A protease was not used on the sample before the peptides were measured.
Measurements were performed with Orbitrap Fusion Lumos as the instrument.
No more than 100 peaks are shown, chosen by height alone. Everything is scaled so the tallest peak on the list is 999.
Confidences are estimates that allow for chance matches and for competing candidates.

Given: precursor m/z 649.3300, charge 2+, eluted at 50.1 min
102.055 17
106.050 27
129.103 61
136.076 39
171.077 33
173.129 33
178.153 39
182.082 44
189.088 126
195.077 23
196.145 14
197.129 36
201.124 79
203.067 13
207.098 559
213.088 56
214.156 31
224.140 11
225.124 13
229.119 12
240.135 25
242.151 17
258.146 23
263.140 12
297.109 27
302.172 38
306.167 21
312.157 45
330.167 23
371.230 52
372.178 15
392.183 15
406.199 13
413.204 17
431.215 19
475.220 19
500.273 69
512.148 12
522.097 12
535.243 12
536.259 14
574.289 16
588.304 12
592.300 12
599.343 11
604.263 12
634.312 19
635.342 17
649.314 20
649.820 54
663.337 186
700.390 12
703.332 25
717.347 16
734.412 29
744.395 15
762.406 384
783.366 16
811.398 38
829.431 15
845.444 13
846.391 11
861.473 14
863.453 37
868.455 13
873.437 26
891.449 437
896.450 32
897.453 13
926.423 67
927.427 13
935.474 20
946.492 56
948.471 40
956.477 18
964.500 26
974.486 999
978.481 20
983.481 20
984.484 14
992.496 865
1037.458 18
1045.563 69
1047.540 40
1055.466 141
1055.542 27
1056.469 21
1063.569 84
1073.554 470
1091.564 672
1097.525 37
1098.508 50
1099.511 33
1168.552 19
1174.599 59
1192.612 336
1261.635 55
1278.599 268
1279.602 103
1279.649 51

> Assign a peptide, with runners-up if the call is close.
- KEIEYVETVTS, probability 99%

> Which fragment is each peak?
{"102.06": "imm. E", "106.05": "y1", "136.08": "imm. Y", "173.13": "int TV-CO", "189.09": "y2-H2O", "201.12": "int TV", "207.10": "y2", "229.12": "int VE", "240.14": "b2-H2O", "258.15": "b2", "263.14": "int YV", "302.17": "int TVT", "306.17": "y3", "312.16": "int VET-H2O", "330.17": "int VET", "371.23": "b3", "372.18": "int EIE", "392.18": "int EYV", "406.20": "int IEY", "431.22": "int ETVT", "500.27": "b4", "535.24": "int EIEY", "536.26": "y5", "635.34": "a5", "663.34": "b5", "734.41": "a6", "744.40": "b6-H2O", "762.41": "b6", "863.45": "a7", "873.44": "b7-H2O", "891.45": "b7", "964.50": "a8", "974.49": "b8-H2O", "992.50": "b8", "1063.57": "a9", "1073.55": "b9-H2O", "1091.56": "b9", "1174.60": "b10-H2O", "1192.61": "b10"}
Probably mixed in: QLEDGRTLSDY/2 at m/z 648.81, with y1 182.08, b2 242.15, y2 297.11, y7 811.40, y8 926.42, y9 1055.47, y10 1168.55